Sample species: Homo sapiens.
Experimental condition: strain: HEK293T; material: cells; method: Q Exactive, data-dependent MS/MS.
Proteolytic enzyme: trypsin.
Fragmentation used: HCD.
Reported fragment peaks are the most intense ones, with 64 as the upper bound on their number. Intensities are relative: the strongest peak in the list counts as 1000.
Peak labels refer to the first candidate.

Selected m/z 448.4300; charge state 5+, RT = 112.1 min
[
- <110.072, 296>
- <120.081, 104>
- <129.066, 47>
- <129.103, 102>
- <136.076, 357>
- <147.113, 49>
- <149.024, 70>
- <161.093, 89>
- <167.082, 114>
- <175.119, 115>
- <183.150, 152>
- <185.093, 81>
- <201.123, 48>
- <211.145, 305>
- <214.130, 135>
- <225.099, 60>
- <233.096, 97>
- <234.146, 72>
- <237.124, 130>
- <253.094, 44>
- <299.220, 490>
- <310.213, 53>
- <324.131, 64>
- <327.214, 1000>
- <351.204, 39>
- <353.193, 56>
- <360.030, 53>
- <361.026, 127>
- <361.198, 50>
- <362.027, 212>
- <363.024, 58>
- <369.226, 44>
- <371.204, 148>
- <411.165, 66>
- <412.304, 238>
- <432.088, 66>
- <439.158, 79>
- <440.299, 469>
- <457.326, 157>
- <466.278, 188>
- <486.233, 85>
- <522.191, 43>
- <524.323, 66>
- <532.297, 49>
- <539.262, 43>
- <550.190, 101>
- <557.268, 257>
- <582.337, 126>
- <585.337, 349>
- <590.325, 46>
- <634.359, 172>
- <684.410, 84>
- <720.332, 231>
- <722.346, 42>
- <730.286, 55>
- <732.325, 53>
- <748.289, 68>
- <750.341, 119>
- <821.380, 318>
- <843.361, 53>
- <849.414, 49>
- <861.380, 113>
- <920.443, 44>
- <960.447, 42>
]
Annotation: 147.11: y1, 234.15: y2, 371.20: y3, 486.23: y4, 557.27: y5, 720.33: y6, 821.38: y7, 920.44: y8, 214.13: b2, 327.21: b3, 440.30: b4, 129.10: y1-H2O, 353.19: y3-H2O, 539.26: y5-H2O, 299.22: a3, 412.30: a4, 201.12: int(VT), 225.10: int(HS), 253.09: int(DH), 324.13: int(DAH), 411.17: int(ADHS), 439.16: int(DDAH), 110.07: imm H, 136.08: imm Y
Call: RGLLQ(deam)DDAHPTLVTYADHSK
Match probability: 0.95
Next best: none found
Modified residues: deamidation on Q5; Theoretical neutral mass: 2237.1077 Da; Explained intensity: 54%; Bonds covered: 11 of 19; Source protein: N(6)-adenosine-methyltransferase catalytic subunit METTL3 (METTL3, Q86U44); Residues: 133-152; Species: Homo sapiens; Measured neutral mass: 2237.114 Da; Order not fixed by the main ion series: R1-G2, Q5-L12